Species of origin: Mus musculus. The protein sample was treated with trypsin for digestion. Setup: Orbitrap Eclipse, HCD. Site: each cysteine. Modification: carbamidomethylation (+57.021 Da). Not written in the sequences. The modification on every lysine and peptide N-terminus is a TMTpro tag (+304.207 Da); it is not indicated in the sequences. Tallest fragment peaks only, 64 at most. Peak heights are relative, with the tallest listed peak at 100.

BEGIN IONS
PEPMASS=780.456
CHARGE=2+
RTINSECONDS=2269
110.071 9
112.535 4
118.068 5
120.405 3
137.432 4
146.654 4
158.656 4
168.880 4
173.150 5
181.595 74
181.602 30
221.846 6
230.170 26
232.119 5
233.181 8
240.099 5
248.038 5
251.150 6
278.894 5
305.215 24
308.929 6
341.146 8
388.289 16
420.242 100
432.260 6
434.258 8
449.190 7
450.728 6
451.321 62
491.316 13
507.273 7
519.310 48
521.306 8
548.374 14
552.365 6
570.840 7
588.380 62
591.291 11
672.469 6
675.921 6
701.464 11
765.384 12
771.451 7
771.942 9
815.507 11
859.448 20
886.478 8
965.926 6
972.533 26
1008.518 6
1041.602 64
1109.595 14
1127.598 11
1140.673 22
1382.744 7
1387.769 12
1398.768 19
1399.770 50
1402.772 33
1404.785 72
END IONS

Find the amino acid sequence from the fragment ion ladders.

Precursor m/z 780.456, charge 2+, neutral mass 1558.897 Da.

y ions, from the C-terminus, starting at water plus a proton (19.018):
y1 451.321: +432.303 = K(+304.21)
y2 588.380: +137.059 = H
y3 701.464: +113.084 = L/I
y4 815.507: +114.043 = N
y6 1041.602: +226.095 = possibly E + P
y7 1140.673: +99.071 = V
Difference between MH+ and the last y ion: 419.23 = D with the terminal +304.21

Series: b; read from: N-terminus; start: a proton (1.007):
b1 420.242: +419.235 = D with the terminal +304.21
b2 519.310: +99.068 = V
b 859.448: +340.138 = a gap (residues unknown)
b 972.533: +113.085 = L/I
b 1109.595: +137.062 = H
Spacing between the final b ion and MH+ minus water: 432.30 = K(+304.21)

Reading, N- to C-terminus: DV[226.095 Da]NLHK (unresolved stretches are given as masses). I and L are not distinguished.

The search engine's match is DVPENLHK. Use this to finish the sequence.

PE weighs 226.095, for the gap of 226.095.
Whole peptide: calculated 1558.896 Da, measured 1558.897.

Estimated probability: 99%
Assignments:
110.071 immonium H
251.150 int LH
305.215 intact tag
341.146 int PEN
420.242 b1
451.321 y1
491.316 a2
519.310 b2
521.306 y6^2
570.840 y7^2
588.380 y2
591.291 int PENLH
701.464 y3
771.451 precursor-H2O^2
771.942 precursor-NH3^2
815.507 y4
859.448 b5
972.533 b6
1041.602 y6
1109.595 b7
1140.673 y7